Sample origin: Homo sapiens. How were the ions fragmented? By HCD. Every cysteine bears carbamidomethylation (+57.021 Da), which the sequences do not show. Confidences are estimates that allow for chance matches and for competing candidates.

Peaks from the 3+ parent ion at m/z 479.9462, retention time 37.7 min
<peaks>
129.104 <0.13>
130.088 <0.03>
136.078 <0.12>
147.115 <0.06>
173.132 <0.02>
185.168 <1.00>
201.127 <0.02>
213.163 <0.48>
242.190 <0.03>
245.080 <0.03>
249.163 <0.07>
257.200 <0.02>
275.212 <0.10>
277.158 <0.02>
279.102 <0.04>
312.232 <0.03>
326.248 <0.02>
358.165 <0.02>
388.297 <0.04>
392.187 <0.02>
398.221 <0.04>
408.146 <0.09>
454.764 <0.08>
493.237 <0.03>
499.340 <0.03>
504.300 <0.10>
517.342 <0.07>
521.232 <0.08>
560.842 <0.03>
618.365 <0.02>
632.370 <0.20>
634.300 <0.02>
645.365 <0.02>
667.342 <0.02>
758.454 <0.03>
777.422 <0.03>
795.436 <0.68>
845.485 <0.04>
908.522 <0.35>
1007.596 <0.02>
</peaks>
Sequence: AFVLVLYDELKK
Certainty: low, 45%
Could also be: AFVLVLYDEIKK [low, 45%]
Observed mass: 1436.817 Da
Ions assigned under the best match: 129.10 y1-H2O, 130.09 y1-NH3, 136.08 immonium Y, 147.12 y1, 185.17 internal-VL-CO, 213.16 internal-VL, 242.19 internal-LK, 245.08 internal-DE, 249.16 internal-LY-CO, 257.20 y2-H2O, 275.21 y2, 277.16 internal-LY, 279.10 internal-YD, 312.23 internal-VLV, 326.25 internal-LVL, 358.17 internal-DEL, 388.30 y3, 392.19 internal-LYD, 398.22 y6²⁺, 408.15 internal-YDE, 454.76 y7²⁺, 504.30 y8²⁺, 517.34 y4, 521.23 internal-LYDE, 560.84 y9²⁺, 632.37 y5, 777.42 y6-H2O, 795.44 y6, 908.52 y7, 1007.60 y8